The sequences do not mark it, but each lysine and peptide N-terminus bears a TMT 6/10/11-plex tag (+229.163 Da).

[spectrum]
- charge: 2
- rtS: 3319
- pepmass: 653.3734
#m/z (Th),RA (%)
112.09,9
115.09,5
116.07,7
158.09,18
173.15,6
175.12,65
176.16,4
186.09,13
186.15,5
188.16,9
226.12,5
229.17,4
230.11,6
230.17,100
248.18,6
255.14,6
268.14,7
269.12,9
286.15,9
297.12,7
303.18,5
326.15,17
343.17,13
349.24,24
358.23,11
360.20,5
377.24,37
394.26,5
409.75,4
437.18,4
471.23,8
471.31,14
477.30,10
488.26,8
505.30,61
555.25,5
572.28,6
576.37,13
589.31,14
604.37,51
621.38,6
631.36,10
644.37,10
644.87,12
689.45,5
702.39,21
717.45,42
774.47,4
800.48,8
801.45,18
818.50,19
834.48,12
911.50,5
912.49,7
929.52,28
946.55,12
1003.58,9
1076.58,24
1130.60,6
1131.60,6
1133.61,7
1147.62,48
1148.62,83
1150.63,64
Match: FQVLTQGQR - 0.99
Modified residues: only the fixed ones
Precursor mass error: -6.2 ppm
Backbone bonds with an ion: 8 of 8
Protein's organism: Equus caballus
Observed mass: 1304.732 Da
Order taken from the database: none
Peak labels:
112.09  imm. R-NH3
158.09  y1-NH3
175.12  y1
186.09  QG internal
230.11  TQ internal
230.17  whole tag
286.15  y2-NH3
303.18  y2
343.17  y3-NH3
349.24  a1
360.20  y3
377.24  b1
471.23  y4-NH3
477.30  a2
488.26  y4
505.30  b2
572.28  y5-NH3
576.37  a3
589.31  y5
604.37  b3
644.37  prec-H2O 2+
644.87  prec-NH3 2+
689.45  a4
702.39  y6
717.45  b4
800.48  b5-H2O
801.45  y7
818.50  b5
911.50  y8-H2O
912.49  y8-NH3
929.52  y8
946.55  b6
1003.58  b7

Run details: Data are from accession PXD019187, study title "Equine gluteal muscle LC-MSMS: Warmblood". Species sampled: Equus caballus. The study asks which molecular changes drive myofibrillar myopathy (MFM) in Warmblood horses. Gluteus medius biopsies from 5 MFM and 4 control Warmblood horses were profiled by TMT10 quantitative proteomics alongside a separate mRNA-seq dataset. Conditions of this sample: strain: Warmblood; material: gluteus medius muscle; mixed groups: myofibrillar myopathy and control horses in one TMT10 set; extract: RIPA buffer protein extract, tryptic peptides. Digestion protease: trypsin. Source instrument: Q Exactive HF.